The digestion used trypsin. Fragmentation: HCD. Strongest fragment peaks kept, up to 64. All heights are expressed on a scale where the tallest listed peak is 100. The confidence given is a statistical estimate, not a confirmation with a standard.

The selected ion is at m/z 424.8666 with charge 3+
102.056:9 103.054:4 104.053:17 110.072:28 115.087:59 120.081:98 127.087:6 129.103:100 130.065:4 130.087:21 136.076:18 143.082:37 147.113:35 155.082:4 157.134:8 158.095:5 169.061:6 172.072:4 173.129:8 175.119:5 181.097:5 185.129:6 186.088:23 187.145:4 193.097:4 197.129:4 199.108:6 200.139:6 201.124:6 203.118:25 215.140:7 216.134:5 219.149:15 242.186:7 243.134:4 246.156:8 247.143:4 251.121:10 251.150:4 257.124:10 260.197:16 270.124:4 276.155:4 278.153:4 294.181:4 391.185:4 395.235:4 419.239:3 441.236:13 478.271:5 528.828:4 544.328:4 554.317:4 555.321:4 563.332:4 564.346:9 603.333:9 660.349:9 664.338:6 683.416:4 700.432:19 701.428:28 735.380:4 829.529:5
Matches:
- FMNGYGAHTFK (95%)
Modified residues: none | Elemental formula: C59H81N15O15S | Calculated monoisotopic mass: 1271.5757 Da | Error: +1.8 ppm | Intensity explained: 44% | Bonds covered: 5 of 10 | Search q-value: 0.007
Interpreted peaks: 147.113 y1 +K | 294.181 y2 +F | 395.235 y3 +T | 603.333 y5 +AH | 660.349 y6 +G | 129.103 y1-H2O | 130.087 y1-NH3 | 251.121 a2 | 104.053 M immonium | 110.072 H immonium | 120.081 F immonium | 136.076 Y immonium